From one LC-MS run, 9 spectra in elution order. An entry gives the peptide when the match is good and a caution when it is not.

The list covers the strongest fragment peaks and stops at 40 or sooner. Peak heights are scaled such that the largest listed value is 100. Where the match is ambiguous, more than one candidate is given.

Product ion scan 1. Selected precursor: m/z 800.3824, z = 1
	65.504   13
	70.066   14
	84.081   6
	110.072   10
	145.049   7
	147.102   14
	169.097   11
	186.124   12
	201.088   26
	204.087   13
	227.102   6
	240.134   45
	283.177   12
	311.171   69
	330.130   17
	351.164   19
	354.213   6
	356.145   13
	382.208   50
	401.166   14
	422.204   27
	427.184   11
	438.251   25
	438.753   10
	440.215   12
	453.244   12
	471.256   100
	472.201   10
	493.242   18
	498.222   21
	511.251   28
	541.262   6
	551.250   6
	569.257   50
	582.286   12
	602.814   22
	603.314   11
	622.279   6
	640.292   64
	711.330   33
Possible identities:
1) AEEPAAAAA | 0.99
Fragment matches:
	65.504   13 [?]
	70.066   14 [imm(P)]
	84.081   6 [?]
	110.072   10 [?]
	145.049   7 [?]
	147.102   14 [?]
	169.097   11 [PA internal]
	186.124   12 [?]
	201.088   26 [b2]
	204.087   13 [?]
	227.102   6 [EP internal]
	240.134   45 [PAA internal]
	283.177   12 [?]
	311.171   69 [PAAA internal]
	330.130   17 [b3]
	351.164   19 [?]
	354.213   6 [?]
	356.145   13 [EEP internal]
	382.208   50 [PAAAA internal]
	401.166   14 [?]
	422.204   27 [?]
	427.184   11 [b4]
	438.251   25 [?]
	438.753   10 [?]
	440.215   12 [?]
	453.244   12 [?]
	471.256   100 [y6]
	472.201   10 [?]
	493.242   18 [?]
	498.222   21 [b5]
	511.251   28 [?]
	541.262   6 [a6]
	551.250   6 [b6-H2O]
	569.257   50 [b6]
	582.286   12 [y7-H2O]
	602.814   22 [?]
	603.314   11 [?]
	622.279   6 [b7-H2O]
	640.292   64 [b7]
	711.330   33 [b8]

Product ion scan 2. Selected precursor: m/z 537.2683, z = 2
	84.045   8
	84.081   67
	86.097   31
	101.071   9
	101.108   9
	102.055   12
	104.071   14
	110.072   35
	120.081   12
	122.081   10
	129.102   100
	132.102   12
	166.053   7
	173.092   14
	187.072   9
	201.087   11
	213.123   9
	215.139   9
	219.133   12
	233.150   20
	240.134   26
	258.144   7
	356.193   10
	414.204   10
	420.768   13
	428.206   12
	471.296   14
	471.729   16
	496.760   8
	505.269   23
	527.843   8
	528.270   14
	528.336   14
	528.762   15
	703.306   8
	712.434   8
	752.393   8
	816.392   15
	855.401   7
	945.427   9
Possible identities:
1) KEIEAM(ox)HSL | 0.99
Fragment matches:
	84.045   8 [imm(E-H2O)]
	84.081   67 [imm(K-NH3)]
	86.097   31 [imm(L/I)]
	101.071   9 [?]
	101.108   9 [a1]
	102.055   12 [imm(E)]
	104.071   14 [?]
	110.072   35 [imm(H)]
	120.081   12 [?]
	122.081   10 [?]
	129.102   100 [?]
	132.102   12 [y1]
	166.053   7 [?]
	173.092   14 [?]
	187.072   9 [?]
	201.087   11 [?]
	213.123   9 [?]
	215.139   9 [?]
	219.133   12 [y2]
	233.150   20 [?]
	240.134   26 [b2-H2O]
	258.144   7 [b2]
	356.193   10 [y3]
	414.204   10 [?]
	420.768   13 [?]
	428.206   12 [b7(2+)]
	471.296   14 [?]
	471.729   16 [?]
	496.760   8 [?]
	505.269   23 [prec-CH4SO(2+)]
	527.843   8 [?]
	528.270   14 [?]
	528.336   14 [?]
	528.762   15 [?]
	703.306   8 [y6]
	712.434   8 [?]
	752.393   8 [y7-CH4SO]
	816.392   15 [y7]
	855.401   7 [b7]
	945.427   9 [y8]

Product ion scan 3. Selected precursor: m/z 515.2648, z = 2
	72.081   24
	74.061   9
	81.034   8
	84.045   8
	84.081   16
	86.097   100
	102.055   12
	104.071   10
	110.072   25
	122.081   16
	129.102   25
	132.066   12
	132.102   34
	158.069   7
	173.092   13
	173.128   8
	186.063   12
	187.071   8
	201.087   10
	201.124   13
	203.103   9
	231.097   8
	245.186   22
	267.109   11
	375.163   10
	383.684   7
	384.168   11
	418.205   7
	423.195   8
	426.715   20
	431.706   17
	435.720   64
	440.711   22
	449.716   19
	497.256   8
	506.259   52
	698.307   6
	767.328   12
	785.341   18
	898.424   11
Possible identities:
1) HEKDTSSLL | 0.98
Fragment matches:
	72.081   24 [?]
	74.061   9 [imm(T)]
	81.034   8 [?]
	84.045   8 [imm(E-H2O)]
	84.081   16 [imm(K-NH3)]
	86.097   100 [imm(L/I)]
	102.055   12 [imm(E)]
	104.071   10 [?]
	110.072   25 [imm(H)]
	122.081   16 [?]
	129.102   25 [?]
	132.066   12 [?]
	132.102   34 [y1]
	158.069   7 [?]
	173.092   13 [?]
	173.128   8 [SL-CO internal]
	186.063   12 [?]
	187.071   8 [?]
	201.087   10 [?]
	201.124   13 [SL internal]
	203.103   9 [?]
	231.097   8 [?]
	245.186   22 [y2]
	267.109   11 [b2]
	375.163   10 [?]
	383.684   7 [?]
	384.168   11 [b7-H2O(2+)]
	418.205   7 [?]
	423.195   8 [?]
	426.715   20 [?]
	431.706   17 [?]
	435.720   64 [?]
	440.711   22 [b8-H2O(2+)]
	449.716   19 [b8(2+)]
	497.256   8 [?]
	506.259   52 [prec-H2O(2+)]
	698.307   6 [b6]
	767.328   12 [b7-H2O]
	785.341   18 [b7]
	898.424   11 [b8]

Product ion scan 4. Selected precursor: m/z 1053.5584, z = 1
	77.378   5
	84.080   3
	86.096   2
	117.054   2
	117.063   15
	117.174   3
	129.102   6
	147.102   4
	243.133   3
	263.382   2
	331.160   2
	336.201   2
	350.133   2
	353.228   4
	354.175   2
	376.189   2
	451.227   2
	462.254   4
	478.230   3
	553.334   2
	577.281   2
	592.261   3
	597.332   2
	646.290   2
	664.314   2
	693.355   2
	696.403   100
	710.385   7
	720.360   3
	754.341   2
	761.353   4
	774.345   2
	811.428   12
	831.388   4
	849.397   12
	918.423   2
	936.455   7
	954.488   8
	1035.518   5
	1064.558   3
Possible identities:
1) IEDPVRPEV | 0.90
Fragment matches:
	77.378   5 [?]
	84.080   3 [?]
	86.096   2 [imm(L/I)]
	117.054   2 [?]
	117.063   15 [?]
	117.174   3 [?]
	129.102   6 [?]
	147.102   4 [?]
	243.133   3 [b2]
	263.382   2 [?]
	331.160   2 [?]
	336.201   2 [?]
	350.133   2 [?]
	353.228   4 [PVR internal]
	354.175   2 [?]
	376.189   2 [?]
	451.227   2 [?]
	462.254   4 [?]
	478.230   3 [?]
	553.334   2 [?]
	577.281   2 [?]
	592.261   3 [?]
	597.332   2 [?]
	646.290   2 [?]
	664.314   2 [?]
	693.355   2 [b6-NH3]
	696.403   100 [y6]
	710.385   7 [b6]
	720.360   3 [?]
	754.341   2 [?]
	761.353   4 [?]
	774.345   2 [?]
	811.428   12 [y7]
	831.388   4 [?]
	849.397   12 [?]
	918.423   2 [?]
	936.455   7 [?]
	954.488   8 [?]
	1035.518   5 [?]
	1064.558   3 [?]
Probably co-isolated: IEFSDKESV, charge 1, m/z 1053.51; its peaks: 462.254 (y4); 577.281 (y5); 592.261 (b5); 664.314 (y6); 720.360 (b6); 849.397 (b7)

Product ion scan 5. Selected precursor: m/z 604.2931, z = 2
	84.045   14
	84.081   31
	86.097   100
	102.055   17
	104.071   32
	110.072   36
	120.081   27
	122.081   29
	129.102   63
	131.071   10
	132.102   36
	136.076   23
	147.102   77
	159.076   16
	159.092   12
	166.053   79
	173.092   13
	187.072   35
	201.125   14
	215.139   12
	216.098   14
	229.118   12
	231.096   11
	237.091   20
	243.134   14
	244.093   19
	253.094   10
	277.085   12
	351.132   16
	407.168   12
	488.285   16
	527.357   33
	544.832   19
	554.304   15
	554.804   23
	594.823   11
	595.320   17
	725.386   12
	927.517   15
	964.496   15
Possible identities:
1) NEWKTVVGGAM(ox) | 0.90
Fragment matches:
	84.045   14 [imm(E-H2O)]
	84.081   31 [imm(K-NH3)]
	86.097   100 [?]
	102.055   17 [imm(E)]
	104.071   32 [?]
	110.072   36 [?]
	120.081   27 [?]
	122.081   29 [?]
	129.102   63 [?]
	131.071   10 [?]
	132.102   36 [?]
	136.076   23 [?]
	147.102   77 [?]
	159.076   16 [?]
	159.092   12 [imm(W)]
	166.053   79 [y1]
	173.092   13 [y2-CH4SO]
	187.072   35 [?]
	201.125   14 [?]
	215.139   12 [?]
	216.098   14 [a2]
	229.118   12 [?]
	231.096   11 [?]
	237.091   20 [y2]
	243.134   14 [?]
	244.093   19 [b2]
	253.094   10 [?]
	277.085   12 [?]
	351.132   16 [y4]
	407.168   12 [?]
	488.285   16 [?]
	527.357   33 [?]
	544.832   19 [?]
	554.304   15 [?]
	554.804   23 [?]
	594.823   11 [?]
	595.320   17 [?]
	725.386   12 [?]
	927.517   15 [?]
	964.496   15 [y9]

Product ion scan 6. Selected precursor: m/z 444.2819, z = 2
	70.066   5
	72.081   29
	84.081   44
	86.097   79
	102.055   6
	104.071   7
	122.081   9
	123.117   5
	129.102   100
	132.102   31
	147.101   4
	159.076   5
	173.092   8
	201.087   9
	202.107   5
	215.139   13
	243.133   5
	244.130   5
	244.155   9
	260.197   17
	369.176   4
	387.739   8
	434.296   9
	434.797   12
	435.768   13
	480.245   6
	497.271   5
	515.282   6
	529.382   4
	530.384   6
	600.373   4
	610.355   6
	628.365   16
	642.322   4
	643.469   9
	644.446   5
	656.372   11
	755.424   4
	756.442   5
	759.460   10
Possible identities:
1) KDALSIKL | 0.70
2) KDVTALKI | 0.20
3) KDSLAIKL | 0.10
Fragment matches for the first candidate:
	70.066   5 [?]
	72.081   29 [?]
	84.081   44 [imm(K-NH3)]
	86.097   79 [imm(L/I)]
	102.055   6 [?]
	104.071   7 [?]
	122.081   9 [?]
	123.117   5 [?]
	129.102   100 [?]
	132.102   31 [y1]
	147.101   4 [?]
	159.076   5 [?]
	173.092   8 [?]
	201.087   9 [?]
	202.107   5 [?]
	215.139   13 [?]
	243.133   5 [?]
	244.130   5 [b2]
	244.155   9 [?]
	260.197   17 [y2]
	369.176   4 [?]
	387.739   8 [?]
	434.296   9 [?]
	434.797   12 [?]
	435.768   13 [prec-NH3(2+)]
	480.245   6 [?]
	497.271   5 [b5-H2O]
	515.282   6 [b5]
	529.382   4 [?]
	530.384   6 [?]
	600.373   4 [a6]
	610.355   6 [b6-H2O]
	628.365   16 [b6]
	642.322   4 [?]
	643.469   9 [?]
	644.446   5 [?]
	656.372   11 [?]
	755.424   4 [?]
	756.442   5 [?]
	759.460   10 [y7]

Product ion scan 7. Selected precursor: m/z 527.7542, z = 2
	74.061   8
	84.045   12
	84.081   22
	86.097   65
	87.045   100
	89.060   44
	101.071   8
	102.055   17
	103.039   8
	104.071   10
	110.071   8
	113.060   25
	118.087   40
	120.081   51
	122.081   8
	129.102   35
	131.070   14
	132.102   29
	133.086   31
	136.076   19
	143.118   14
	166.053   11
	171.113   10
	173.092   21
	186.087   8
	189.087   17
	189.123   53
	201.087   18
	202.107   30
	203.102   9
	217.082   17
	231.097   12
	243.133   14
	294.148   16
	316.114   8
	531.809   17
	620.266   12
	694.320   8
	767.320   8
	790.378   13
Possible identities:
1) TESSQSFVAV | 0.90
Fragment matches:
	74.061   8 [a1]
	84.045   12 [imm(E-H2O)]
	84.081   22 [?]
	86.097   65 [?]
	87.045   100 [?]
	89.060   44 [?]
	101.071   8 [imm(Q)]
	102.055   17 [imm(E)]
	103.039   8 [?]
	104.071   10 [?]
	110.071   8 [?]
	113.060   25 [?]
	118.087   40 [y1]
	120.081   51 [imm(F)]
	122.081   8 [?]
	129.102   35 [?]
	131.070   14 [?]
	132.102   29 [?]
	133.086   31 [?]
	136.076   19 [?]
	143.118   14 [?]
	166.053   11 [?]
	171.113   10 [y2-H2O]
	173.092   21 [?]
	186.087   8 [?]
	189.087   17 [?]
	189.123   53 [y2]
	201.087   18 [?]
	202.107   30 [?]
	203.102   9 [a2]
	217.082   17 [?]
	231.097   12 [b2]
	243.133   14 [?]
	294.148   16 [?]
	316.114   8 [?]
	531.809   17 [?]
	620.266   12 [?]
	694.320   8 [?]
	767.320   8 [b7]
	790.378   13 [?]

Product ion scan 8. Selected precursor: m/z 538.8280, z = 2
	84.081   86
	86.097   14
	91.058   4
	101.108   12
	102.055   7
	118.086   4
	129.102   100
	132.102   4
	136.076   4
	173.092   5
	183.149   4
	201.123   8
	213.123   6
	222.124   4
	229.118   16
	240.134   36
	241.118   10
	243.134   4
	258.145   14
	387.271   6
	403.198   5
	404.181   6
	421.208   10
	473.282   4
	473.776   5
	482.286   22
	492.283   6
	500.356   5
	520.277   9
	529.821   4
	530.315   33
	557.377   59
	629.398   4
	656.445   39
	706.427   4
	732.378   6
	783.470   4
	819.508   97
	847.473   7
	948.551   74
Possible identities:
1) KEYVGIVRL | 0.99
Fragment matches:
	84.081   86 [imm(K-NH3)]
	86.097   14 [imm(L/I)]
	91.058   4 [?]
	101.108   12 [a1]
	102.055   7 [imm(E)]
	118.086   4 [?]
	129.102   100 [?]
	132.102   4 [y1]
	136.076   4 [imm(Y)]
	173.092   5 [?]
	183.149   4 [?]
	201.123   8 [?]
	213.123   6 [?]
	222.124   4 [?]
	229.118   16 [?]
	240.134   36 [b2-H2O]
	241.118   10 [b2-NH3]
	243.134   4 [?]
	258.145   14 [b2]
	387.271   6 [y3]
	403.198   5 [b3-H2O]
	404.181   6 [b3-NH3]
	421.208   10 [b3]
	473.282   4 [b8(2+)]
	473.776   5 [?]
	482.286   22 [?]
	492.283   6 [a4]
	500.356   5 [y4]
	520.277   9 [b4]
	529.821   4 [prec-H2O(2+)]
	530.315   33 [prec-NH3(2+)]
	557.377   59 [y5]
	629.398   4 [?]
	656.445   39 [y6]
	706.427   4 [?]
	732.378   6 [?]
	783.470   4 [?]
	819.508   97 [y7]
	847.473   7 [?]
	948.551   74 [y8]

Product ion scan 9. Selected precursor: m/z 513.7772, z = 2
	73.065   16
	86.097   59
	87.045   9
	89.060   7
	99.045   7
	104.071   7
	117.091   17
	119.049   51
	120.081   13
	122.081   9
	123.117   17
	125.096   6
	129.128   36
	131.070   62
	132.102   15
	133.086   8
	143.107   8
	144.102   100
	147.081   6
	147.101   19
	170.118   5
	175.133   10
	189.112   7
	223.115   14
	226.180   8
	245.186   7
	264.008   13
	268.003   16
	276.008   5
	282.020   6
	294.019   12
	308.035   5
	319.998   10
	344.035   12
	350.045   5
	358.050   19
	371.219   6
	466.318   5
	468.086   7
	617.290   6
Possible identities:
1) TEGSLFFLL | 0.85
Fragment matches:
	73.065   16 [?]
	86.097   59 [imm(L/I)]
	87.045   9 [?]
	89.060   7 [?]
	99.045   7 [?]
	104.071   7 [?]
	117.091   17 [?]
	119.049   51 [?]
	120.081   13 [imm(F)]
	122.081   9 [?]
	123.117   17 [?]
	125.096   6 [?]
	129.128   36 [?]
	131.070   62 [?]
	132.102   15 [y1]
	133.086   8 [?]
	143.107   8 [?]
	144.102   100 [?]
	147.081   6 [?]
	147.101   19 [?]
	170.118   5 [?]
	175.133   10 [?]
	189.112   7 [?]
	223.115   14 [?]
	226.180   8 [?]
	245.186   7 [y2]
	264.008   13 [?]
	268.003   16 [?]
	276.008   5 [?]
	282.020   6 [?]
	294.019   12 [?]
	308.035   5 [?]
	319.998   10 [?]
	344.035   12 [?]
	350.045   5 [?]
	358.050   19 [?]
	371.219   6 [?]
	466.318   5 [?]
	468.086   7 [?]
	617.290   6 [b6-H2O]

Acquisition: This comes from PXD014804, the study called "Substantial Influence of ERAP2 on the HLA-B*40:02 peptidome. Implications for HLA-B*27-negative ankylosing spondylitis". The sample is from Homo sapiens. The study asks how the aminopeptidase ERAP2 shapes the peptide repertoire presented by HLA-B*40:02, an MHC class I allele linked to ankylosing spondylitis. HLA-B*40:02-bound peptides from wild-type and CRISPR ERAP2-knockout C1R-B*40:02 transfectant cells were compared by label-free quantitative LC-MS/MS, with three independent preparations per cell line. The sample: strain: HMy2.C1R transfected with HLA-B*40:02; material: B lymphoblastoid cells; extract: HLA class I-bound peptides (W6/32 immunoaffinity, acid elution). Measurement was carried out with no protease digestion. The spectra come from Q Exactive, and fragmentation was by HCD.